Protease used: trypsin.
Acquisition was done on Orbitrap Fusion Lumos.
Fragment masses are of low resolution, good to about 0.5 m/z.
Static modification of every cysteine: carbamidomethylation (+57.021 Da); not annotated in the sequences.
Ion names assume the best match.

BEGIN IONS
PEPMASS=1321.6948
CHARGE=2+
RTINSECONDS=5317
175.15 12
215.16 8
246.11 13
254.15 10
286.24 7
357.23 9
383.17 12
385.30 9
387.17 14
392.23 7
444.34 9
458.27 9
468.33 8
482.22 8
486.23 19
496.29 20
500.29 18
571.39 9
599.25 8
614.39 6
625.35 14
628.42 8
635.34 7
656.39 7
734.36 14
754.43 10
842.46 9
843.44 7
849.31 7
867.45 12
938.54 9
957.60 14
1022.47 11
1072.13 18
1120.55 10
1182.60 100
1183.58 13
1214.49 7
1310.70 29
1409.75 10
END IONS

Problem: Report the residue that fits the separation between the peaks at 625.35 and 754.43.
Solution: The gap equals 129.08 and corresponds to glutamate (E), which has a residue mass of 129.04.

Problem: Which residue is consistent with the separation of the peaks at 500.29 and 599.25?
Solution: The separation is 98.96, consistent with valine (V) at residue mass 99.07.

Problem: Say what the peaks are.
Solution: 175.15 y1 +R, 246.11 y2 +A, 383.17 y3 +H, 496.29 y4 +L, 625.35 y5 +E, 754.43 y6 +E, 867.45 y7 +L, 938.54 y8 +A, 1182.60 y10 +PF, 1310.70 y11 +K, 1409.75 y12 +V, 1022.47 y18++, 1072.13 y19++ +V, 1214.49 y22++ +GLD, 215.16 b2 +IT, 385.30 b4 +GL, 500.29 b5 +D, 599.25 b6 +V, 656.39 b7 +G, 842.46 b9 +AD, 957.60 b10 +D, 1120.55 b11 +Y, 254.15 b3-H2O, 482.22 b5-H2O, 357.23 a4, 571.39 a6, 628.42 a7, 1183.58 y10 isotope

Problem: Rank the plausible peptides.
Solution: ITGLDVGADDYLVKPFALEELHAR [99%]

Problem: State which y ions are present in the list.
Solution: y1, y2, y3, y4, y5, y6, y7, y8, y10, y11, y12, y18, y19 and y22.

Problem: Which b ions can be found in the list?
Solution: b2, b4, b5, b6, b7, b9, b10 and b11.

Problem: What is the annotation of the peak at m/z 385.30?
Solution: m/z 385.30 corresponds to b4, i.e. the first 4 residues (ITGL), charge 1+.